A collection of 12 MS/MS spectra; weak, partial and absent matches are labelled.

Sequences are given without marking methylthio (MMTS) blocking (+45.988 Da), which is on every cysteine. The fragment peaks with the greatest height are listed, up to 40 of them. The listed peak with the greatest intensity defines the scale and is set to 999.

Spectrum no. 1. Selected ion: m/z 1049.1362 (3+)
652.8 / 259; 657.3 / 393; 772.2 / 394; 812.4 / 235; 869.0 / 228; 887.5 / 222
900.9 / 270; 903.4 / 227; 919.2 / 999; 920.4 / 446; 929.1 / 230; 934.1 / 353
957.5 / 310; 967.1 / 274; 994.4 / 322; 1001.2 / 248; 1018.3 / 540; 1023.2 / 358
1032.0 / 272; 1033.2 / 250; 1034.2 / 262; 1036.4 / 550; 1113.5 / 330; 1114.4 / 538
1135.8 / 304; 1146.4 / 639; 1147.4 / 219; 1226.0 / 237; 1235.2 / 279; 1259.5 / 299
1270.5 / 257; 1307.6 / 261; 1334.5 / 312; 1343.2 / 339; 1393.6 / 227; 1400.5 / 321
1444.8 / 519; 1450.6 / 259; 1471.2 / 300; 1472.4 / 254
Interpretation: MN[+0.9840]DVSEDKLIEYTDTMLQVFDSNHDGK
Probability correct: 75%
Close rivals: MNDVSEDKLIEYTDTMLQVFDSNHDGK isolated at M+1 (15%)
A deamidated peptide is hard to tell from a heavier isotope of the unmodified one.
Annotation, assuming the first:
y6: 657.3
y7: 772.2
y8: 919.2
y9: 1018.3
y11: 1259.5
y19++: 1113.5
y21++: 1235.2
y23++: 1343.2
y24+++: 929.1
y25++: 1450.6
y25+++: 967.1
b19++: 1114.4
y21-H2O++: 1226.0
y10 or b10: 1146.4

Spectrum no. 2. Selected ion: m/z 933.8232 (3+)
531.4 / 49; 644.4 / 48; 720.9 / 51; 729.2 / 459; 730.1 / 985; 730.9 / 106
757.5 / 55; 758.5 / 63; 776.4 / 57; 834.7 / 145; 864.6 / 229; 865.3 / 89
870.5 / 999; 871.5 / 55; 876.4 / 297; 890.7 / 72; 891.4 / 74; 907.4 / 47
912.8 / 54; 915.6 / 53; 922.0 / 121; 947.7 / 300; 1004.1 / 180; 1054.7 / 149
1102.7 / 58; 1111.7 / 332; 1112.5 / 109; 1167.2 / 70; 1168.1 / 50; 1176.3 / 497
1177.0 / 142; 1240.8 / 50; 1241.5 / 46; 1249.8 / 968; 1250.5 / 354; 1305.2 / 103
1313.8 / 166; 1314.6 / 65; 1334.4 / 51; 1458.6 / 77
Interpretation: TAQFENTILITEEGYEILTKPYPK isolated at M+1
Probability correct: 90%
Close rivals: n/a
Bond coverage: 8 of 23
Annotation:
y14++: 834.7
y16++: 947.7
y17++: 1004.1
y18++: 1054.7
y19++: 1111.7
y20++: 1176.3
y21++: 1249.8
y22++: 1313.8
y22+++: 876.4
y19-H2O++: 1102.7
y20-H2O++: 1167.2
y21-H2O++: 1240.8

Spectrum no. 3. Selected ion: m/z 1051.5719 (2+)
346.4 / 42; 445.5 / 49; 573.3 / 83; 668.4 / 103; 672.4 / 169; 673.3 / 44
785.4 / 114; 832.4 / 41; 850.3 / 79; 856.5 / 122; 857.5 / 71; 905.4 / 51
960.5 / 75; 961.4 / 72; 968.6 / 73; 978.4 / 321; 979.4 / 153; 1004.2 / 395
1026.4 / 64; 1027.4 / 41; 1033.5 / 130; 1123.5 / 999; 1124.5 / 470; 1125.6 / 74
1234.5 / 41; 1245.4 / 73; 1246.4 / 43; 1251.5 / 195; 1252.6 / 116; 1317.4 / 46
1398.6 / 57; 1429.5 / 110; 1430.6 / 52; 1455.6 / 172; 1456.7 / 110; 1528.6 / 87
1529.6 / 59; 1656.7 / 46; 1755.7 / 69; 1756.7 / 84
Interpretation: LAADFQGFQPGLAIVQVGNR isolated at M+1
Probability correct: 99%
Close rivals: n/a
Bond coverage: 11 of 19
Annotation:
y5: 573.3
y6: 672.4
y7: 785.4
y8: 856.5
y10: 1026.4
y11: 1123.5
y12: 1251.5
y13: 1398.6
y14: 1455.6
b8: 850.3
b9: 978.4
b12: 1245.4
b14: 1429.5
b15: 1528.6
b16: 1656.7
b17: 1755.7
y12-NH3: 1234.5
b8-H2O: 832.4
b9-H2O: 960.5
y6 iso1: 673.3
y8 iso1: 857.5
b9 iso1: 979.4
y10 iso1: 1027.4
y11 iso1: 1124.5
b12 iso1: 1246.4
y12 iso1: 1252.6
b14 iso1: 1430.6
y14 iso1: 1456.7
b15 iso1: 1529.6
b17 iso1: 1756.7

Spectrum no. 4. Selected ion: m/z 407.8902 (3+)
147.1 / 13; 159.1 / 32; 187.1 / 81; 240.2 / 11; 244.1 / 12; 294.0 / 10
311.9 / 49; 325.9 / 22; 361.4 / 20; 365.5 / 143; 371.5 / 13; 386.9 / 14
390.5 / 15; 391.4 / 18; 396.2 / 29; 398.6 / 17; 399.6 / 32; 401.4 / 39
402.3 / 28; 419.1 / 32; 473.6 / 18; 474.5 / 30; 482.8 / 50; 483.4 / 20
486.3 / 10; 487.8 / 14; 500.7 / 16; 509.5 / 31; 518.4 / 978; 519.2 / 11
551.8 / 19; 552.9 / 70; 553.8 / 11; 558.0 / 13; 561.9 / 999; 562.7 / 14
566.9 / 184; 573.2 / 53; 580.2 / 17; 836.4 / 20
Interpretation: VSAQN[+0.9840]SYKVPK
Probability correct: 80%
Close rivals: VSAQ[+0.9840]NSYKVPK (10%)
Same sequence; the site is what is uncertain.
Annotation, assuming the first:
y6++: 361.4
y7: 836.4
y7++: 419.1
y8++: 482.8
y9++: 518.4
y10++: 561.9
b2: 187.1
y9-H2O++: 509.5
y10-H2O++: 552.9
a2: 159.1

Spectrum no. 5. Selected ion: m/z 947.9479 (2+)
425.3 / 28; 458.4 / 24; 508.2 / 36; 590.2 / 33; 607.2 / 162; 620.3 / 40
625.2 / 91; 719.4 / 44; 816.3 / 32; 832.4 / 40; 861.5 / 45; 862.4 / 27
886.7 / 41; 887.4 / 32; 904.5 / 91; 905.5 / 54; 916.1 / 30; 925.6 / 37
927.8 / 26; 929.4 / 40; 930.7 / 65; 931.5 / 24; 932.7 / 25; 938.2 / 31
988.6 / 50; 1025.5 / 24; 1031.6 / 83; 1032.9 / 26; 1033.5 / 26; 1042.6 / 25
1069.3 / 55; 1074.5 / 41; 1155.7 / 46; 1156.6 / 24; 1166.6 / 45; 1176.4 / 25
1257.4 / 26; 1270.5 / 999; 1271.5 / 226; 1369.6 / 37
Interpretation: CM[+15.9949]QTVPVELLVQMAN[+0.9840]R
Probability correct: 55%
Close rivals: CM[+15.9949]QTVPVELLVQ[+0.9840]MANR (30%)
Same sequence; the site is what is uncertain.
Annotation, assuming the first:
y5: 620.3
y6: 719.4
y7: 832.4
y9: 1074.5
y11: 1270.5
y12: 1369.6
b5: 625.2
b10: 1176.4
y10-H2O: 1155.7
b4-H2O: 508.2
b5-H2O: 607.2
b11-H2O: 1257.4
y11 iso1: 1271.5

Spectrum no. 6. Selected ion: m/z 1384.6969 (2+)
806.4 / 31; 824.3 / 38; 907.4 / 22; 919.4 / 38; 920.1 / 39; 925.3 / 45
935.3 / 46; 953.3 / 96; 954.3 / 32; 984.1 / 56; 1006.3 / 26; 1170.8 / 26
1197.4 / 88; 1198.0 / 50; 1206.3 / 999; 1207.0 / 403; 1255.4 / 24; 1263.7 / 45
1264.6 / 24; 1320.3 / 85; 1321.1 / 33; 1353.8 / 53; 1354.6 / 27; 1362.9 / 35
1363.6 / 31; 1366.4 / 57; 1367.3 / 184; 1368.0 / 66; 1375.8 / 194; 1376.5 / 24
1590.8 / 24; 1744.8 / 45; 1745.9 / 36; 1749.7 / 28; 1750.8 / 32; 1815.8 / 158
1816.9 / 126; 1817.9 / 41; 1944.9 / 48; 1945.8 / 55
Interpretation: no confident match

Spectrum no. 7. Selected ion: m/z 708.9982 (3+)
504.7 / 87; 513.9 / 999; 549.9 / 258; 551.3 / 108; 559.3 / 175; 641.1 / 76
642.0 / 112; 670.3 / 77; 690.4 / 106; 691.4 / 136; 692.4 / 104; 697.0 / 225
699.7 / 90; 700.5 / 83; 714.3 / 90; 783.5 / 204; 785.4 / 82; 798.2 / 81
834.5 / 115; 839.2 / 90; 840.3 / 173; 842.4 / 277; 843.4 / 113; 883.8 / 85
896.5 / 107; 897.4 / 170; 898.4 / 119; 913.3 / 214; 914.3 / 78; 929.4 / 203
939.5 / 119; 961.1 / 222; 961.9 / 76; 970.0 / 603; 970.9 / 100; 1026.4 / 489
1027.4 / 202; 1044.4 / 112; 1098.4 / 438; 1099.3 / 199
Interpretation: GKPYLFQCDPSGAYFAWK isolated at M+1
Probability correct: 99%
Close rivals: n/a
Bond coverage: 11 of 17
Annotation:
y4: 551.3
y5: 714.3
y6: 785.4
y7: 842.4
y8: 929.4
y9: 1026.4
y9++: 513.9
y13++: 783.5
y14++: 840.3
y16++: 970.0
b5: 559.3
b7: 834.5
b9: 1098.4
b9++: 549.9
b11++: 642.0
b12++: 670.3
b16++: 896.5
b13-H2O++: 697.0
y7 iso1: 843.4
y9 iso1: 1027.4
b9 iso1: 1099.3

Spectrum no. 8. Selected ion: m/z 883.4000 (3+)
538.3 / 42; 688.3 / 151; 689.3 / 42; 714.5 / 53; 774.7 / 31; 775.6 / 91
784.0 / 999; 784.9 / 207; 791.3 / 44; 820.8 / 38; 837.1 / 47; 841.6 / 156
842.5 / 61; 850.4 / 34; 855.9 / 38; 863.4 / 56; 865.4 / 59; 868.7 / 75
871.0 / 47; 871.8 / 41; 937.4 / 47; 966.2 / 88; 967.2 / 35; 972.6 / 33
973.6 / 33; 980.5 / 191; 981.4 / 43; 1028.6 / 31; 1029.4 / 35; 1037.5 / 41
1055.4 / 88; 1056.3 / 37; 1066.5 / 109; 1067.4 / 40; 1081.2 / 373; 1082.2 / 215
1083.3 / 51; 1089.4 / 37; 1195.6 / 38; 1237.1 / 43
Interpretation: TREEGDYDDTRNEEGNVELHLR isolated at M+1
Probability correct: 40%
Close rivals: n/a
Annotation:
y4: 538.3
y8: 937.4
y9: 1066.5
y13++: 784.0
y14++: 841.6
y16++: 980.5
b6: 688.3
b8: 966.2
b9: 1081.2
b14++: 855.9
b18++: 1055.4
b21++: 1237.1
y7-NH3: 863.4
y13-NH3++: 775.6
b6 iso1: 689.3
b8 iso1: 967.2
y9 iso1: 1067.4
b9 iso1: 1082.2

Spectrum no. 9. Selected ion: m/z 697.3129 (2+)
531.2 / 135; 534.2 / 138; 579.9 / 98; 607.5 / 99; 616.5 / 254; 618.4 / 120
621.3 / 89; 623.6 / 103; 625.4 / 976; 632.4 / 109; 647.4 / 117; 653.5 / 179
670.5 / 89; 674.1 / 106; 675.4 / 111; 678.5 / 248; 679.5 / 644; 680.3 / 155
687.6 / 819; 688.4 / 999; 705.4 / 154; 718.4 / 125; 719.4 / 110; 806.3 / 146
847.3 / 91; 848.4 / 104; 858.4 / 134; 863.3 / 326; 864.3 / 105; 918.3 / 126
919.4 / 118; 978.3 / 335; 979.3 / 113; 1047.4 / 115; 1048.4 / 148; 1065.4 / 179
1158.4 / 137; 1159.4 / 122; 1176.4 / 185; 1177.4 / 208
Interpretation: SGPSSN[+0.9840]GTSSLNER
Probability correct: 85%
Close rivals: n/a
Bond coverage: 7 of 13
Annotation:
y5: 618.4
y6: 705.4
y7: 806.3
y8: 863.3
y9: 978.3
y10: 1065.4
y12++: 625.4
y10-H2O: 1047.4
y10-NH3: 1048.4
y4 or b6: 531.2
prec-H2O++: 688.4
y8 iso1: 864.3
y9 iso1: 979.3

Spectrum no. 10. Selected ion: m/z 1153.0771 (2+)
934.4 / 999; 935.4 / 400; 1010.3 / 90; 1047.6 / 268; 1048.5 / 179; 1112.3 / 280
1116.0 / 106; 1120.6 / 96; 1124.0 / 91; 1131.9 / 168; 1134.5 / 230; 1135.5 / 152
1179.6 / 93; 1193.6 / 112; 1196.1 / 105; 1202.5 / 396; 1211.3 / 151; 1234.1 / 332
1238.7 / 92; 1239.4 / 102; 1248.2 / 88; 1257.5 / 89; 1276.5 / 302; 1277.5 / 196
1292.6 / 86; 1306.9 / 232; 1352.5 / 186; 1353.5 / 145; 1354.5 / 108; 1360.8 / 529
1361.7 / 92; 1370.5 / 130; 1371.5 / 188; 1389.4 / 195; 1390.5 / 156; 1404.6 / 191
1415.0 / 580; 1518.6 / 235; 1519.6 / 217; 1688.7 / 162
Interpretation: AAGLSTDGIELNDLPNQYGSLR isolated at M+1
Probability correct: 85%
Close rivals: n/a
Bond coverage: 6 of 21
Annotation:
y8: 934.4
y9: 1047.6
y11: 1276.5
y12: 1389.4
y13: 1518.6
y15: 1688.7
b13: 1257.5
b14: 1370.5
y12-H2O: 1371.5
b11-H2O: 1010.3
b13-H2O: 1239.4
b14-H2O: 1352.5
y8 iso1: 935.4
y9 iso1: 1048.5
y11 iso1: 1277.5
y12 iso1: 1390.5
y13 iso1: 1519.6

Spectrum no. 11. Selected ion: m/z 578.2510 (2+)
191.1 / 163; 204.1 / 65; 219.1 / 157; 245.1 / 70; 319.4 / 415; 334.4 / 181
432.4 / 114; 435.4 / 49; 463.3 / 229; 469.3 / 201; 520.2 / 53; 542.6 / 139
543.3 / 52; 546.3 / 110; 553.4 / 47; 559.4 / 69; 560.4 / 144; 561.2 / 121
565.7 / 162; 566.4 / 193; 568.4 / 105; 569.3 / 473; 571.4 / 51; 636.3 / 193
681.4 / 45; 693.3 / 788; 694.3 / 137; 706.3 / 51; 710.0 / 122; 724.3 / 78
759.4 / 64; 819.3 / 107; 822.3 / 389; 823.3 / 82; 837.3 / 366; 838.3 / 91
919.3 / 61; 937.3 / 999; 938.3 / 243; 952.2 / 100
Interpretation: AFDEGGM[+15.9949]IN[+0.9840]GK
Probability correct: 98%
Close rivals: n/a
Bond coverage: 8 of 10
Annotation:
y2: 204.1
y3: 319.4
y4: 432.4
y6: 636.3
y7: 693.3
y8: 822.3
y9: 937.3
y9++: 469.3
y10++: 542.6
b2: 219.1
b4: 463.3
b5: 520.2
b7: 724.3
b8: 837.3
b9: 952.2
y9-H2O: 919.3
b7-H2O: 706.3
b8-H2O: 819.3
a2: 191.1
prec-H2O++: 569.3
y7 iso1: 694.3
y8 iso1: 823.3
b8 iso1: 838.3
y9 iso1: 938.3

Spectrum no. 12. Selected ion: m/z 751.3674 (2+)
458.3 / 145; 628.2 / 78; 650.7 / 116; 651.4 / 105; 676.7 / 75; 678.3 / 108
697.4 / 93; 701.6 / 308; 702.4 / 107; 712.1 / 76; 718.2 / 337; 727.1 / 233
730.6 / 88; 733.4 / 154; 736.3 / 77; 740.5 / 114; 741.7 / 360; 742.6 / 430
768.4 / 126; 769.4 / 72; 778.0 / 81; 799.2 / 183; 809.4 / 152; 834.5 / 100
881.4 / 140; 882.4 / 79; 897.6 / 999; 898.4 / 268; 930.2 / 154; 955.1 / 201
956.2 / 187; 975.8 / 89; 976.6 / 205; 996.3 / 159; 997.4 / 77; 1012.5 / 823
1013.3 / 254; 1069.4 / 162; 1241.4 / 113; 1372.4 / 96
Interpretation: KMGDLFMSELSSR isolated at M+1
Probability correct: 90%
Close rivals: n/a
Bond coverage: 5 of 12
Annotation:
y6: 678.3
y7: 809.4
y9: 1069.4
y11: 1241.4
y12: 1372.4
prec-H2O++: 741.7
prec-NH3++: 742.6

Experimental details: The sample was prepared from Bemisia tabaci. Whole-body proteomes of nine laboratory-reared whitefly populations from two cryptic species (MEAM1 and MED) differing in their ability to transmit Tomato yellow leaf curl virus were compared. The aim was to find insect and bacterial symbiont proteins associated with efficient virus transmission, with three biological and three technical replicates per population. The sample: material: whole adult insects; medium: cotton seedlings. The protein sample was treated with trypsin for digestion. The mass spectrometer used for acquisition was LTQ Orbitrap Velos. Fragment m/z values are accurate only to about 0.5.